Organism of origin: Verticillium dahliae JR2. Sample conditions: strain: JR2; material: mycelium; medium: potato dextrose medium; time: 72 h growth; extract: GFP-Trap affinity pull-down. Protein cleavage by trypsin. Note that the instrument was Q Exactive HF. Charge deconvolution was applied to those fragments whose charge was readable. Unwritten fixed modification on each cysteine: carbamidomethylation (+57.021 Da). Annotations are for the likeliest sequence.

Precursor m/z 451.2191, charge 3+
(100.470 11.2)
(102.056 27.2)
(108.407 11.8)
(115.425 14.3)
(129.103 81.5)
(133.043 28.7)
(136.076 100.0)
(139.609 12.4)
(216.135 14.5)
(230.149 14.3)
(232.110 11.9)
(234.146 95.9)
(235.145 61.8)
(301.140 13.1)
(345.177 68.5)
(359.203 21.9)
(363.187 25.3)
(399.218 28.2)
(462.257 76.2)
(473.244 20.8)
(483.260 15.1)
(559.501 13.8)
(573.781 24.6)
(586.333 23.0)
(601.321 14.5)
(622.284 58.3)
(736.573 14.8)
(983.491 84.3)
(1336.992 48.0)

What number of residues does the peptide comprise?
Its length is 11 residues.

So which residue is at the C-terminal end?
The residue is lysine (K).

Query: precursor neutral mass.
1350.635 Da, from (m/z − 1.00728) × 3.

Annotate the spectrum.
234.15 y2+
363.19 y3+
462.26 y4+
622.28 y5+
230.15 b2+
601.32 b5+
129.10 y1-H2O+
216.14 y2-H2O+
345.18 y3-H2O+
102.06 Imm-E
133.04 Imm-C(cam)

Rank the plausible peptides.
TKLEEECVESK
Match confidence: very strong
Not ruled out: none close

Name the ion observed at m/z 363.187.
At m/z 363.187: y3+, corresponding to the last 3 residues (ESK), charge 1+.